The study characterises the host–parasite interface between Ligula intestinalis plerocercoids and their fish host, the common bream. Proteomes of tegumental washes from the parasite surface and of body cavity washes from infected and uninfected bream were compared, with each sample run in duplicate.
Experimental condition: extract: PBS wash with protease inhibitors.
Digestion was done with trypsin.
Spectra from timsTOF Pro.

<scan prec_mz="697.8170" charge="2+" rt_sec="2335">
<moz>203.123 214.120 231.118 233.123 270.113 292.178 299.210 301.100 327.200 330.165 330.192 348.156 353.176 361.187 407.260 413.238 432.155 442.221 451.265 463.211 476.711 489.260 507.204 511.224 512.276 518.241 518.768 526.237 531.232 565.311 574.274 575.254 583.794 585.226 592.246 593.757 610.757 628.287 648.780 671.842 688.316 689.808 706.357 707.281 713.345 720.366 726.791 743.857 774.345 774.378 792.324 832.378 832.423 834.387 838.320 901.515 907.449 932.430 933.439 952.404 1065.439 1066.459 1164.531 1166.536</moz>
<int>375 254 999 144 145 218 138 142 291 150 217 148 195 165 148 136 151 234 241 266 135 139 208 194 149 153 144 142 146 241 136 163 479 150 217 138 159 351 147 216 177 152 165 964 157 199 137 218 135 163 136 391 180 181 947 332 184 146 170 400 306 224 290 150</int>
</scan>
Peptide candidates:
  VMVNLMDESGN[Deamidated]GK, probability 90%
Calculated mass: 1393.6218 Da | Share of listed intensity explained: 33% | Backbone bonds with an ion: 6 of 12 | Neutral mass: 1393.619 Da
Explained peaks: 203.123 (a2) | 231.118 (b2) | 327.200 (int VNL) | 463.211 (y5) | 592.246 (y6) | 707.281 (y7) | 838.320 (y8) | 932.430 (b8) | 933.439 (b8 M+1) | 1065.439 (y10) | 1164.531 (y11)